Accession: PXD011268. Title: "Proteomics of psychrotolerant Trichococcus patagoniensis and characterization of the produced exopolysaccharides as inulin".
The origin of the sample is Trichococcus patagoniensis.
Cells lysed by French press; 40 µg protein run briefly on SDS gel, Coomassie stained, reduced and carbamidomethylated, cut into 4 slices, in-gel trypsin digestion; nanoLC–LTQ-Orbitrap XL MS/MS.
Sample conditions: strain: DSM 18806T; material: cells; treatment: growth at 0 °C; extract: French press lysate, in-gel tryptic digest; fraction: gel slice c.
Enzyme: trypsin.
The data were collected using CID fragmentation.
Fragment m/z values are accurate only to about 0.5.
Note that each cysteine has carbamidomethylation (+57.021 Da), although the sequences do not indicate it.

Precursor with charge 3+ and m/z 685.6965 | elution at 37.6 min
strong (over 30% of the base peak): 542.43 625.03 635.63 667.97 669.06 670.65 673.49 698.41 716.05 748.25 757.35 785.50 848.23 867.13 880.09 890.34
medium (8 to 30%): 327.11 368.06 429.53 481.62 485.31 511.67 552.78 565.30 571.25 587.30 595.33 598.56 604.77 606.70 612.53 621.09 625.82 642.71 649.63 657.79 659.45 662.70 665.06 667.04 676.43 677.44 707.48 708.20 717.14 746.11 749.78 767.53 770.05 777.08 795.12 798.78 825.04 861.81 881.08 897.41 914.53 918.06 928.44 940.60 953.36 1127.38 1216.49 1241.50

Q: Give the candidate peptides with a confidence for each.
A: KAGVGVIPGSAFGESGVGYFR (confidence 99%)

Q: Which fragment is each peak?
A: 485.31 [y3+] | 542.43 [y4+] | 571.25 [b13++] | 595.33 [y11++] | 635.63 [b14++] | 698.41 [y6+] | 708.20 [b16++] | 716.05 [y14++] | 757.35 [b17++] | 767.53 [y7-H2O+] | 777.08 [b18-H2O++] | 785.50 [y7+] | 897.41 [y8-NH3+] | 914.53 [y8+] | 928.44 [y19++]